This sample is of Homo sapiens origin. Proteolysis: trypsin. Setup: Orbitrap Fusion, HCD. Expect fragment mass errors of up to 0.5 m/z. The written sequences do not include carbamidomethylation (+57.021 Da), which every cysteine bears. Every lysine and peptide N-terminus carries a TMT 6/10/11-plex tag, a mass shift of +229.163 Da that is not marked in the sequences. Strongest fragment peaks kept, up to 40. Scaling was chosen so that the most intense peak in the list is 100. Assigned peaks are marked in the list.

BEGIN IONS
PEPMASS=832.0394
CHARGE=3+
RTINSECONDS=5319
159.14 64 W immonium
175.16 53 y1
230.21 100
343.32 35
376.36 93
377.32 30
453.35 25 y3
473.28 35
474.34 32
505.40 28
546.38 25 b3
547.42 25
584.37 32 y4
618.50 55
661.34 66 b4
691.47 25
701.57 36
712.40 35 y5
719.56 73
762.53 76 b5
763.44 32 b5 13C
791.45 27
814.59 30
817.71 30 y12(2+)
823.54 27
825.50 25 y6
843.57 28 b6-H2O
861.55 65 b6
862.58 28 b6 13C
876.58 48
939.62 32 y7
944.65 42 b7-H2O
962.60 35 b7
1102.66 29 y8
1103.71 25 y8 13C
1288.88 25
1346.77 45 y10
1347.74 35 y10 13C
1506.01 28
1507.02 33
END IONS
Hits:
1. NSDDTVTWDEYNIQMYDR: very high
Theoretical neutral mass: 2493.0957 Da
Share of listed intensity explained: 51%
Bond coverage: 13 of 17
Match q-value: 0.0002
Protein: Reticulocalbin-2 (RCN2, Q14257)
Protein positions: 112-129
Species: Homo sapiens
Measured neutral mass: 2493.096 Da
Order taken from the database: N1-D3, D9-E10, Y16-D17